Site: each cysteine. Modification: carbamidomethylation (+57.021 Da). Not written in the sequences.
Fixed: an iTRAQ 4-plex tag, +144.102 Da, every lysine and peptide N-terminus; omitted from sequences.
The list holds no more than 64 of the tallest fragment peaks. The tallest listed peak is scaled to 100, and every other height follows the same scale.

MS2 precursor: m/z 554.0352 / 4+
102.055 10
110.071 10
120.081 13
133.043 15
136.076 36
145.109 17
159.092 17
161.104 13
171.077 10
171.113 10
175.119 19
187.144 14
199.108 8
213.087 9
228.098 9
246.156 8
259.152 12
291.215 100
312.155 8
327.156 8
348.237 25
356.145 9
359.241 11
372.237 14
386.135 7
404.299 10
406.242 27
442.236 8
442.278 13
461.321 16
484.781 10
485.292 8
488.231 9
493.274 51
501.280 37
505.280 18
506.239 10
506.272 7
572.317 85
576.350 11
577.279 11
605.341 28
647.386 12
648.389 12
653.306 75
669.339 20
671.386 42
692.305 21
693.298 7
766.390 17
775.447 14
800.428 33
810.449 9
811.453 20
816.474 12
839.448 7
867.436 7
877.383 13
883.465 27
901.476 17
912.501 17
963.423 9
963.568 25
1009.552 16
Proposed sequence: NLEAVETLGSTSTICSDK
Assignment confidence: 99%
Modifications: only the fixed ones
Elemental formula: C86[13C]6H157N23[15N]2O35S
Error: -0.9 ppm
Explained intensity: 50%
Bond coverage: 13 of 17
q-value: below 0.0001
Observed mass: 2212.112 Da
Order taken from the database: L8-S12
Interpreted peaks: immonium E 102.055; immonium C(cam) 133.043; cleaved tag 145.109; int. AV 171.113; b1 259.152; y1 291.215; y4^2+ 327.156; b2 372.237; y2 406.242; y3 493.274; b3 501.280; b4 572.317; y4 653.306; b5 671.386; y5 766.390; b6 800.428; y6 867.436; b7-18 883.465; b7 901.476

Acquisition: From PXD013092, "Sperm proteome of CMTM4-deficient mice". The sample was prepared from Mus musculus. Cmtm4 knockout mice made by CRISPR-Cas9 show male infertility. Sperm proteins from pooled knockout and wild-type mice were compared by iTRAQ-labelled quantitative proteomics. Sample conditions: material: sperm; itraq mix: Cmtm4 knockout and wild type. The digestion used trypsin. Data acquired on Q Exactive.